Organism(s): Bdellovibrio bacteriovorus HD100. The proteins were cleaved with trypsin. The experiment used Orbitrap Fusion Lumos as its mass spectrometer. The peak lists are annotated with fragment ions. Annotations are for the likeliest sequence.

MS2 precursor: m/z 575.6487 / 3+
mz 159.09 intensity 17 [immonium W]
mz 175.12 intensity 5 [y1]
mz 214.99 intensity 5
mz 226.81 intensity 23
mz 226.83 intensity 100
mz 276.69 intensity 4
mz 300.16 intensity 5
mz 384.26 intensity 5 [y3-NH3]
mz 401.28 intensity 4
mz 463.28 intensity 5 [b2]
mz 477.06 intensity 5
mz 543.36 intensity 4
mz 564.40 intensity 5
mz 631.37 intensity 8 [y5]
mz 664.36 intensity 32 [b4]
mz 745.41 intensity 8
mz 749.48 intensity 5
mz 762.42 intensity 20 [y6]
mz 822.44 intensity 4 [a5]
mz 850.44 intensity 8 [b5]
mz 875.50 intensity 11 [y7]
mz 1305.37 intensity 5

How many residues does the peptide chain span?
12 amino acid residues.

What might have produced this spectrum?
[TMTpro]-ASSNWIMTELLR, probability 99%

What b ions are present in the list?
b2, b4 and b5.

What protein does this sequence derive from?
Aspartyl/glutamyl-tRNA(Asn/Gln) amidotransferase subunit B (gatB, P61341), residues 342 to 353.

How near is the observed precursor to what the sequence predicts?
The calculated value is m/z 575.6490, and the resulting error is -0.5 ppm.